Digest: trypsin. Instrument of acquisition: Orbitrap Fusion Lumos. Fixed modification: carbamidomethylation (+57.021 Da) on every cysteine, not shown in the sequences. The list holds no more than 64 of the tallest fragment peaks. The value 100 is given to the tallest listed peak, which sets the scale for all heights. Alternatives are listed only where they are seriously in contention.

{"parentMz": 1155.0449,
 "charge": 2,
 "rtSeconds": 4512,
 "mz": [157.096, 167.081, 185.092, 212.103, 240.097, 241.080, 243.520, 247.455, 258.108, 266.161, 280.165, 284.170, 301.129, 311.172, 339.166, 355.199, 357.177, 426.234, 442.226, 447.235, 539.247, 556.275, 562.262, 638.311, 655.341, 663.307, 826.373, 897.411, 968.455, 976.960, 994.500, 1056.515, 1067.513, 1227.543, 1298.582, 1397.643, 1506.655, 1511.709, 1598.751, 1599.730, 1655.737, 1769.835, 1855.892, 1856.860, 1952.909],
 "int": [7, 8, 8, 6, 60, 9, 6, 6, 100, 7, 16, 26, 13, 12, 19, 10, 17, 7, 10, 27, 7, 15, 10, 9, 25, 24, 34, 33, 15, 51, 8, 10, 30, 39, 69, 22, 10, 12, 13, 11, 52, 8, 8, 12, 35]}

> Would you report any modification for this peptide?
Modifications to report: none.

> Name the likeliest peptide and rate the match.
{"EQVPSLGSNVACGLAYTDYHK": "99%"}

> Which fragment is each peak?
PS-CO internal 157.096
PS-H2O internal 167.081
PS internal 185.092
b2-H2O+ 240.097
b2-NH3+ 241.080
b2+ 258.108
y2-H2O+ 266.161
y2+ 284.170
YH internal 301.129
b3-H2O+ 339.166
PSLG internal 355.199
b3+ 357.177
PSLGS internal 442.226
y3+ 447.235
PSLGSN internal 556.275
y4+ 562.262
y5+ 663.307
y6+ 826.373
y7+ 897.411
y18-NH3++ 968.455
y18++ 976.960
y9+ 1067.513
y10+ 1227.543
y11+ 1298.582
y12+ 1397.643
y13+ 1511.709
y15+ 1655.737
y18+ 1952.909

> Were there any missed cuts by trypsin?
No site was missed.

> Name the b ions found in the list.
b2 and b3.

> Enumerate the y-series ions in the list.
y2, y3, y4, y5, y6, y7, y9, y10, y11, y12, y13, y15 and y18.

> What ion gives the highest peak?
It is b2+ at m/z 258.108: the first 2 residues (EQ), charge 1+.